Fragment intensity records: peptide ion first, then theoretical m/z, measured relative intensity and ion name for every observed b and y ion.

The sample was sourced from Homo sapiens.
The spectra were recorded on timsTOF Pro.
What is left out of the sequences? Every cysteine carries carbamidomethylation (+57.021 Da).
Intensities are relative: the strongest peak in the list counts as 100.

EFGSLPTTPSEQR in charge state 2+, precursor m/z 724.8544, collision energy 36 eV
277.1183 16 b2
303.1775 11 y2
334.1397 7 b3
421.1718 6 b4
432.2201 7 y3
519.2521 15 y4
534.2559 10 b5
616.3049 34 y5
631.3086 9 b6
717.3526 9 y6
732.3563 7 b7
818.4003 16 y7
833.4040 9 b8
915.4531 100 y8
1028.5371 8 y9
1115.5691 7 y10
1146.5314 9 b11
1172.5906 10 y11

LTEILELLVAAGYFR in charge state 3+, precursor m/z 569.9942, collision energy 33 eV
243.1290 100 y3²⁺
485.2507 71 y3
542.2722 33 y4
570.3497 82 b5
613.3093 67 y5
684.3464 50 y6
699.3923 69 b6
783.4148 40 y7
812.4764 83 b7

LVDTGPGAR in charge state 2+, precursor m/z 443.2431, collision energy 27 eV
213.1598 34 b2
400.2303 23 y4
457.2518 82 y5
558.2994 46 y6
673.3264 100 y7
772.3948 35 y8

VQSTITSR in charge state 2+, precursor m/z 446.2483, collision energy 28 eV
262.1510 23 y2
363.1987 35 y3
476.2827 26 y4
577.3304 55 y5
630.3457 11 b6
664.3624 100 y6
792.4210 20 y7

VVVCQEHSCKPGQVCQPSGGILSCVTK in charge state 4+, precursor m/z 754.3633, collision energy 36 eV
507.2596 52 y4
559.7974 51 y11²⁺
594.2916 38 y5
707.3756 62 y6
715.3444 46 b6
804.8847 100 b14²⁺
820.4597 45 y7
852.4033 51 b7
877.4811 59 y8
894.4426 73 y17²⁺
934.5026 38 y9
939.4353 70 b8
948.9293 80 b16²⁺
1021.5347 36 y10
1040.9717 55 b18²⁺
1097.9932 54 b20²⁺
1118.5874 29 y11
1211.0773 40 b22²⁺
1227.5609 75 b10
1406.6766 62 y13

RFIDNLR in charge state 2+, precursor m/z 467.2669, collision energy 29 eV
304.1768 43 b2
402.2459 65 y3
417.2609 62 b3
517.2729 42 y4
532.2878 98 b4
630.3569 48 y5
646.3307 77 b5
759.4148 24 b6
777.4254 100 y6

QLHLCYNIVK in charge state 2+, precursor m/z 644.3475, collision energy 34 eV
246.1812 69 y2
379.2088 100 b3
652.3235 63 b5
796.4022 19 y6
909.4863 42 y7
929.4298 65 b7
1042.5139 78 b8
1046.5452 33 y8

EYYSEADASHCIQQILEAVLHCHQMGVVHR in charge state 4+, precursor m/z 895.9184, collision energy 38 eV
293.1132 64 b2
411.2463 51 y3
456.1765 28 b3
543.2086 65 b4
657.2406 82 b11²⁺
687.3375 21 y11²⁺
743.2883 48 b6
772.3903 60 y13²⁺
836.9116 55 y14²⁺
893.4536 78 y15²⁺
898.3832 35 b15²⁺
954.9253 34 b16²⁺
963.4941 38 y8
1014.0249 100 y17²⁺
1134.5962 71 y19²⁺

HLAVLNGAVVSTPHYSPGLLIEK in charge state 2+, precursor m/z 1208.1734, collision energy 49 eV
251.1503 69 b2
502.3235 94 y4
648.3828 65 b6
769.4818 57 y7
776.4413 81 b8
875.5098 11 b9
974.5782 23 b10
1253.6888 100 y11
1441.7686 9 y13

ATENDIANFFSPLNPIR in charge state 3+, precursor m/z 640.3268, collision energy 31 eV
385.2558 47 y3
499.2987 73 y4
612.3828 64 y5
644.2886 92 b6
709.4355 52 y6
715.3257 100 b7
796.4676 70 y7
829.3687 58 b8
943.5359 61 y8
976.4371 58 b9
1090.6044 54 y9